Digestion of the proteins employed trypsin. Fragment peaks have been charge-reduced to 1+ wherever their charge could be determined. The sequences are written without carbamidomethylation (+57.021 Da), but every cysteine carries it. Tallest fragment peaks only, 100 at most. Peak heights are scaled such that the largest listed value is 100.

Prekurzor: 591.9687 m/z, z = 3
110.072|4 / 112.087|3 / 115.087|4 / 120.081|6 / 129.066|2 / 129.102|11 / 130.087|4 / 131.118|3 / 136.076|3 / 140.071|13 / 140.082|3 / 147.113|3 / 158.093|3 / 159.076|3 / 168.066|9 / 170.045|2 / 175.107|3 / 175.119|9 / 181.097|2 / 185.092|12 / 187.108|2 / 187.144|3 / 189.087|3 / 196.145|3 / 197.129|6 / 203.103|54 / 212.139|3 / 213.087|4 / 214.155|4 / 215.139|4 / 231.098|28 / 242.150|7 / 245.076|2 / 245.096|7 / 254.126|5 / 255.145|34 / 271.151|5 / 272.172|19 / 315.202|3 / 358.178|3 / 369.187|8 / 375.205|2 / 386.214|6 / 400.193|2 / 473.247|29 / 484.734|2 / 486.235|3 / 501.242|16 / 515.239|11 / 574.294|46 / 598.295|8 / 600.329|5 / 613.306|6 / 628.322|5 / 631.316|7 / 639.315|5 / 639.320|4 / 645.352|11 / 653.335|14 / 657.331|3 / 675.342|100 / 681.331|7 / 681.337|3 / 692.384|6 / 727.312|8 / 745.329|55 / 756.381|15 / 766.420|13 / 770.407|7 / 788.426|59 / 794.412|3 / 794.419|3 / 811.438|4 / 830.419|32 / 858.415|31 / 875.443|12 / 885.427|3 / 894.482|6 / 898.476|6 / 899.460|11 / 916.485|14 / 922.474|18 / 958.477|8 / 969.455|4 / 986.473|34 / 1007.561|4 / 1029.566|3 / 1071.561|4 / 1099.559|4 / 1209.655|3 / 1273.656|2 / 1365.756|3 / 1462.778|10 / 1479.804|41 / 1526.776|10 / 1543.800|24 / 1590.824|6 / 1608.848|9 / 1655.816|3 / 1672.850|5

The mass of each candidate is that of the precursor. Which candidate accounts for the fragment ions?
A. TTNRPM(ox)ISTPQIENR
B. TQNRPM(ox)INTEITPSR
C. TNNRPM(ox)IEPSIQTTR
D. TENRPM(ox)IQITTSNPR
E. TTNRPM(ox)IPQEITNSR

Candidate D, TENRPM(ox)IQITTSNPR. Matched ions (b and y): 5 for A, 3 for B, 3 for C, 19 for D and 5 for E.

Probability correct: 99%
Explained peaks: imm(R-NH3) at 112.087 | y1-NH3+ at 158.093 | y1+ at 175.119 | int IT-CO at 187.144 | int TS at 189.087 | int IT-H2O at 197.129 | a2+ at 203.103 | b2-H2O+ at 213.087 | int IQ-CO at 214.155 | int IT at 215.139 | b2+ at 231.098 | int IQ at 242.150 | int PM(ox) at 245.096 | y2-NH3+ at 255.145 | int NR at 271.151 | y2+ at 272.172 | int PM(ox)I at 358.178 | y3-NH3+ at 369.187 | y3+ at 386.214 | int ENR at 400.193 | y4+ at 473.247 | b8-H2O++ at 484.734 | int PM(ox)IQ at 486.235 | b4+ at 501.242 | int NRPM(ox) at 515.239 | y5+ at 574.294 | b5+ at 598.295 | y11-H2O++ at 628.322 | y6-H2O+ at 657.331 | y6+ at 675.342 | b6-CH4SO+ at 681.331 | b6-H2O+ at 727.312 | b6+ at 745.329 | y7+ at 788.426 | b7-CH4SO+ at 794.419 | a7+ at 830.419 | b7+ at 858.415 | y8-H2O+ at 898.476 | y8-NH3+ at 899.460 | y8+ at 916.485 | b8-CH4SO+ at 922.474 | a8+ at 958.477 | b8-NH3+ at 969.455 | b8+ at 986.473 | y9+ at 1029.566 | a9+ at 1071.561 | b9+ at 1099.559 | y11-CH4SO+ at 1209.655 | y11+ at 1273.656 | y12-CH4SO+ at 1365.756 | y13-CH4SO+ at 1479.804 | y13-NH3+ at 1526.776 | y13+ at 1543.800 | y14-CH4SO+ at 1608.848 | y14-NH3+ at 1655.816 | y14+ at 1672.850